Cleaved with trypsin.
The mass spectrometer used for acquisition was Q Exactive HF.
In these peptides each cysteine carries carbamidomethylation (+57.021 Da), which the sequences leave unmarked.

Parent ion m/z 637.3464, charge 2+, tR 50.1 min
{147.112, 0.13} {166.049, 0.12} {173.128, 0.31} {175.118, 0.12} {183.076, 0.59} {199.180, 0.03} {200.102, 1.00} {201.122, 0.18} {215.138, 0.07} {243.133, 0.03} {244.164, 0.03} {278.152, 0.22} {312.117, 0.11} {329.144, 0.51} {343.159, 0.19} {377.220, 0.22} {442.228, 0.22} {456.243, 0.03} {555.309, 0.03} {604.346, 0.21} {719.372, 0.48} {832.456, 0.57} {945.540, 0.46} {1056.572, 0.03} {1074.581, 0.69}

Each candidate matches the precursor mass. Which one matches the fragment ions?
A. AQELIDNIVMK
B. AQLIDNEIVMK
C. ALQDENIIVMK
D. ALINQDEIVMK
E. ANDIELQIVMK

A, namely AQELIDNIVMK.

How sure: 0.99
Ions assigned: y1 147.112, y2 278.152, y3 377.220, y5 604.346, y6 719.372, y7 832.456, y8 945.540, y9 1074.581, b2 200.102, b3 329.144, b4 442.228, b5 555.309, y9-18 1056.572, b2-17 183.076, b3-17 312.117, int EL-28 215.138, int EL 243.133, int IDN 343.159, int LIDN 456.243